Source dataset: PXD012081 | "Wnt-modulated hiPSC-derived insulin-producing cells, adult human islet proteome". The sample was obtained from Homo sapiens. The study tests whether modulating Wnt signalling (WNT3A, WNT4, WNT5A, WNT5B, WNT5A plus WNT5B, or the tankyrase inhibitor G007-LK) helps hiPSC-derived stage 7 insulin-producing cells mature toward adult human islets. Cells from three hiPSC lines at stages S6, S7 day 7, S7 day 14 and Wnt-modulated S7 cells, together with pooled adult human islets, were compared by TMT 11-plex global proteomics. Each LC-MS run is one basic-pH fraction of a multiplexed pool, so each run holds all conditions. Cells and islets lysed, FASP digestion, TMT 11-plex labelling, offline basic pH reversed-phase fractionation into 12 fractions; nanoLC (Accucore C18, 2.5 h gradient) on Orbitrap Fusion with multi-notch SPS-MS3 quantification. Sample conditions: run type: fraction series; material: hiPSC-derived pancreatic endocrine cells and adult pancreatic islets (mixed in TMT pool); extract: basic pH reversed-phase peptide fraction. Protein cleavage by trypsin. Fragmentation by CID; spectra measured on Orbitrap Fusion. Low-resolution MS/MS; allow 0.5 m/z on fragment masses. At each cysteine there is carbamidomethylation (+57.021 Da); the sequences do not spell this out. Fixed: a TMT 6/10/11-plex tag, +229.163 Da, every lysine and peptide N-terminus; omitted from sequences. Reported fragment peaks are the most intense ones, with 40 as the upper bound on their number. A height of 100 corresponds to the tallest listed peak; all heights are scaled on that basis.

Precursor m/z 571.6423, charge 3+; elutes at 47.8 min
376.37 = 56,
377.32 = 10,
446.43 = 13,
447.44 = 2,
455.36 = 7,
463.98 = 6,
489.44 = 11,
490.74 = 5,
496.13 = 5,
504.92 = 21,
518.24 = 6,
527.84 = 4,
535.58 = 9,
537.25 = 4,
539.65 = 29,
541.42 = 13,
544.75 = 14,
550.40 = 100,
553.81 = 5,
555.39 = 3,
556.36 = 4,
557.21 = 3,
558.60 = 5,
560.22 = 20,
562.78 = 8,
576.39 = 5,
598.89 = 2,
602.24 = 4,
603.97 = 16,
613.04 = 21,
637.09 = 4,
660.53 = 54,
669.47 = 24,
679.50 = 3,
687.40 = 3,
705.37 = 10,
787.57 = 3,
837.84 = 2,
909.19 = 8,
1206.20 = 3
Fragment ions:
y(1)	376.37
y(1) iso1	377.32
b(6)-18(2+)	446.43
b(6)(2+)	455.36
y(2)	489.44
b(7)(2+)	504.92
b(8)-18(2+)	560.22
y(3)	576.39
b(9)-18(2+)	603.97
b(9)(2+)	613.04
b(10)-18(2+)	660.53
y(4)-18	687.40
y(4)	705.37
y(5)-17	787.57
b(6)	909.19
Plausible peptides:
  ETTNSM(ox)VESIK	0.99
Mods: oxidation on M6
Error: -1.0 ppm
Intensity explained: 49%
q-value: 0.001
Protein match: Oxysterol-binding protein-related protein 9 (OSBPL9, Q96SU4)
Stretches of unproven order: E1-M6